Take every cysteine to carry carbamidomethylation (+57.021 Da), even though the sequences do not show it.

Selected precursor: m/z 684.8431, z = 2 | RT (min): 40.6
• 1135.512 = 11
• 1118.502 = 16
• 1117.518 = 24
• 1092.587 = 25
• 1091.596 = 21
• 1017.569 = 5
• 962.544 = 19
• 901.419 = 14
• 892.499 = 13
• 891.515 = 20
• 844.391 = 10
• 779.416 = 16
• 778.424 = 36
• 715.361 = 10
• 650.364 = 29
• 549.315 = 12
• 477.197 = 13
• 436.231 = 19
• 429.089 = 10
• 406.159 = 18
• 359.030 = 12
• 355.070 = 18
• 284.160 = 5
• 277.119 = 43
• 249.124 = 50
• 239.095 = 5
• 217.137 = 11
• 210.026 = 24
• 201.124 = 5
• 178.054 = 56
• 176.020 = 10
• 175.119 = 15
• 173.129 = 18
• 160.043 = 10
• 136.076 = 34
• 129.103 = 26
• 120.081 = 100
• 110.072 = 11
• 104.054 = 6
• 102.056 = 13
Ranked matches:
1) FEEALQTIFNR at M+1 (90%)
Matched intensity: 50%; Taxon: Homo sapiens; Neutral mass: 1367.672 Da (M+1 peak); Order not shown by the fragments: F1-E2, F9-N10
What each peak is: immonium E (102.056), immonium F (120.081), y1 (175.119), a2 (249.124), b2 (277.119), b3 (406.159), y3 (436.231), b4 (477.197), y4 (549.315), y5 (650.364), y6 (778.424), y7 (891.515), y8 (962.544), y9 (1091.596)

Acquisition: The sample was prepared from Homo sapiens. Proteins were proteolysed with trypsin. The spectra were recorded with HCD fragmentation.